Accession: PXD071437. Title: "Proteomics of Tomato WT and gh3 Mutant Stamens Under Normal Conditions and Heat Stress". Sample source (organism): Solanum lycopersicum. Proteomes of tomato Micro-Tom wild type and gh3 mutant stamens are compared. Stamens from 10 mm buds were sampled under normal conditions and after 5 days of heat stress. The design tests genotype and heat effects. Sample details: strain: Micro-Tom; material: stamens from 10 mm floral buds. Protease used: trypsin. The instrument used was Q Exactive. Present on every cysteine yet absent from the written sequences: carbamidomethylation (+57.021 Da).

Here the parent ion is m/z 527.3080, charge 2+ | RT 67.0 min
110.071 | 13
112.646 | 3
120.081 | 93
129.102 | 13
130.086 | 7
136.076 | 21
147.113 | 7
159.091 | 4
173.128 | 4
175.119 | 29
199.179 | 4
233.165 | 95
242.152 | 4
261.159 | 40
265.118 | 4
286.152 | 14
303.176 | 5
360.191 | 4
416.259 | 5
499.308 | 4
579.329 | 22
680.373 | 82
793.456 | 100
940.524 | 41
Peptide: IFITYIQR
How sure: firm, 99%
Elemental formula: C51H80N12O12 | Calculated monoisotopic mass: 1052.6019 Da | Error: -0.4 ppm | Share of listed intensity explained: 89% | Bonds covered: 7 of 7 | Species: Solanum lycopersicum | Neutral mass: 1052.601 Da
Labelled peaks: {"175.119": "y(1)", "303.176": "y(2)", "416.259": "y(3)", "579.329": "y(4)", "680.373": "y(5)", "793.456": "y(6)", "940.524": "y(7)", "261.159": "b(2)", "286.152": "y(2)-NH3", "233.165": "a(2)", "265.118": "int. TY", "120.081": "immonium F", "136.076": "immonium Y"}